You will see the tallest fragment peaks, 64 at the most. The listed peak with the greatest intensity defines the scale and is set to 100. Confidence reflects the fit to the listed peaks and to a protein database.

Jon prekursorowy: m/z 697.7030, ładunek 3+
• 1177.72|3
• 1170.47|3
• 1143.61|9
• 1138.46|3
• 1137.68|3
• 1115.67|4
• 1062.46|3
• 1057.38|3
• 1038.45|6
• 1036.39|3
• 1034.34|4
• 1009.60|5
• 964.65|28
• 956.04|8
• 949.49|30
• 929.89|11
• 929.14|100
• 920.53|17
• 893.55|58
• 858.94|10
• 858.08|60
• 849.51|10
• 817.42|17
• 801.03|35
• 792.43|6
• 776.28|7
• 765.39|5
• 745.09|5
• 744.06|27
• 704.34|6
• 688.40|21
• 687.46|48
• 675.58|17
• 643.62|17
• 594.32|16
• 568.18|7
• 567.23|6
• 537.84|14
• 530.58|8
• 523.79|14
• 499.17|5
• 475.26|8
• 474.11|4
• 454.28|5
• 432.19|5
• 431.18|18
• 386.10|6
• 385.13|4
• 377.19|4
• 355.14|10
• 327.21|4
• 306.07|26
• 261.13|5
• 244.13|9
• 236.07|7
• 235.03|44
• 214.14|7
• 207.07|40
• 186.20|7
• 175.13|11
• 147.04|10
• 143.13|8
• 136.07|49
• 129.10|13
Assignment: YAAANNLSVIGATK[Acetyl]EDKQR (0.45); other (0.55)
Neutral mass: 2090.087 Da
Fragment annotation: 175.13 (y1) | 431.18 (y3) | 594.32 (y10^2) | 687.46 (y12^2) | 744.06 (y13^2) | 801.03 (y14^2) | 858.08 (y15^2) | 893.55 (y16^2) | 929.14 (y17^2) | 964.65 (y18^2) | 235.03 (b2) | 306.07 (b3) | 377.19 (b4) | 474.11 (b5-NH3) | 207.07 (a2) | 537.84 (y9^2 or b11^2) | 643.62 (y18^3 or y11^2) | 136.07 (immonium Y) | 432.19 (y3 13C)

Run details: Proteolytic enzyme: trypsin. Which instrument and fragmentation? Orbitrap Fusion and HCD. Expect fragment mass errors of up to 0.5 m/z.